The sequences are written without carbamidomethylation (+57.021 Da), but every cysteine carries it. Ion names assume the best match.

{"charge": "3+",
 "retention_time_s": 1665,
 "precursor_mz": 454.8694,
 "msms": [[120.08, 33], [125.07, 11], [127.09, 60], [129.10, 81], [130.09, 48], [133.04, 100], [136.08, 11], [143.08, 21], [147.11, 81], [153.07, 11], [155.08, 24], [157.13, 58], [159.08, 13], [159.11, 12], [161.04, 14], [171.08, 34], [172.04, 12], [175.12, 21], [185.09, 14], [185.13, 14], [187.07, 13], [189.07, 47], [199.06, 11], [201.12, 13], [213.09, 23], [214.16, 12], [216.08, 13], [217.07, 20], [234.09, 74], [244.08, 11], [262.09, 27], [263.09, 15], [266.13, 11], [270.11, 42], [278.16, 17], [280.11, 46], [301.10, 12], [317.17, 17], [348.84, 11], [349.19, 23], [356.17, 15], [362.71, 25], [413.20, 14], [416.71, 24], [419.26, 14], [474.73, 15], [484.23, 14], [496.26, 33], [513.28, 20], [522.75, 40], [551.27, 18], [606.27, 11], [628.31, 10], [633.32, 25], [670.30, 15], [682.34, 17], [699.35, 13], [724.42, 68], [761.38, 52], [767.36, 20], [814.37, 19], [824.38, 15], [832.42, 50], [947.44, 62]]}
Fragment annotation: y1 (147.11), y2 (278.16), y3 (349.19), y4 (496.26), y5 (633.32), y5 2+ (317.17), y7 (761.38), y8 (832.42), y8 2+ (416.71), y9 (947.44), y10 2+ (522.75), y10 3+ (348.84), y11 2+ (551.27), b2 (262.09), y1-H2O (129.10), y1-NH3 (130.09), b2-H2O (244.08), b3-H2O (301.10), a1 (133.04), a2 (234.09), internal GP-CO (127.09), internal GP (155.08), internal TG (159.08), internal PD-CO (185.09), internal DA (187.07), internal PD (213.09), internal GAH (266.13), internal GPD (270.11), internal AHF (356.17), internal GAHF (413.20), imm(F) (120.08)
Leading candidate: CTGPDAGAHFAMK
Assignment confidence: 0.99
Chemical formula: C57H87N17O18S2 | Precursor error: +0.5 ppm | Bonds covered: 10 of 12 | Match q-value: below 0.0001 | Taxon: Trichoplusia ni | Residues the ladder does not order: C1-T2, G7-A8

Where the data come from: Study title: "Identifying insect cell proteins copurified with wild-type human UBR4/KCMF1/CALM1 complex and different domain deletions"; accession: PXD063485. This one is from Trichoplusia ni. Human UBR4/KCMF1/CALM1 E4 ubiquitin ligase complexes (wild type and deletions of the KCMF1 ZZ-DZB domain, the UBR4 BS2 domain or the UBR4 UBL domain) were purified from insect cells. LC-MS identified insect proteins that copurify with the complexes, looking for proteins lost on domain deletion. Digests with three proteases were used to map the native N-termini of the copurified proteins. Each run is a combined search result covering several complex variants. Conditions of this sample: strain: High Five cells; material: purified recombinant human UBR4/KCMF1/CALM1 complex with copurified insect proteins; extract: HisTrap affinity and size-exclusion purification. Enzyme: trypsin. Instrument = Orbitrap Exploris 480; fragmentation = HCD.